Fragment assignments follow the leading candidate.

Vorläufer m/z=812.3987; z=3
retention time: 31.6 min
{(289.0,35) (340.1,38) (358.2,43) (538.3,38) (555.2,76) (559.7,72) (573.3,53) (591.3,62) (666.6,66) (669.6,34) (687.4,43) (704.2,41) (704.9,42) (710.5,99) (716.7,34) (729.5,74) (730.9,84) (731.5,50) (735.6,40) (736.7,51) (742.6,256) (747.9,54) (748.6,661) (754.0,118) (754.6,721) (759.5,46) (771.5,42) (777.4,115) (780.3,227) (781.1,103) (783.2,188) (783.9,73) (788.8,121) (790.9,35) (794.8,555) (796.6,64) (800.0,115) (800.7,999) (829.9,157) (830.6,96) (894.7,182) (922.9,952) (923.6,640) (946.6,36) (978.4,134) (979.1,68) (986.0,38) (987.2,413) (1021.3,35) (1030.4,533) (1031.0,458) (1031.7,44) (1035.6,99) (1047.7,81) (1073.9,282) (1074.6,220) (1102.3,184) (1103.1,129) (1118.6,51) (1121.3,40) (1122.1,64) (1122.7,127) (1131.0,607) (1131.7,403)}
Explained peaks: 922.9 y17++, 754.6 y22+++, 1131.0 y22++, 1030.4 y19++, 987.2 y18++, 1073.9 y20++, 780.3 y14++, 1102.3 y21++, 894.7 y16++, 829.9 y15++, 777.4 b9, 730.9 y13++, 666.6 y12++, 591.3 b7, 573.3 b7-H2O, 1118.6 y10, 358.2 b5-H2O, 946.6 y8, 289.0 b4, 669.6 y6
Top hit: SSGGSSQGEVVENVTANYAEDAK[Label:2H(4)]K[Label:2H(4)]
Assignment confidence: very strong
Could also be: n/a
Mods: a SILAC label on K23 and a SILAC label on K24
Chemical formula: C99H151[2H]8N29O42
Monoisotopic mass: 2434.1700 Da
Error: +1.8 ppm
Cleavages seen: 14 of 23
Protein match: L-2-aminoadipate reductase (LYS2, P07702)
Residues: 921-944
Taxon: Saccharomyces cerevisiae
Precursor neutral mass: 2434.174 Da
Stretches of unproven order: N13-V14, T15-A16, N17-Y18, A19-K24

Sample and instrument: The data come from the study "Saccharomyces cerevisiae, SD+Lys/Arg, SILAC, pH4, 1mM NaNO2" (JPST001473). Organism(s): Saccharomyces cerevisiae. Recorded for this sample: material: whole cells; medium: SD medium pH 4.0 with arginine and lysine; time: 1 h; extract: SDS-PAGE gel slice, trypsin digest; silac mix: light untreated control and heavy 1 mM NaNO2. Digested with trypsin. Note that the data were acquired on LTQ Orbitrap with CID fragmentation. MS2 resolution: low (0.5 m/z tolerance).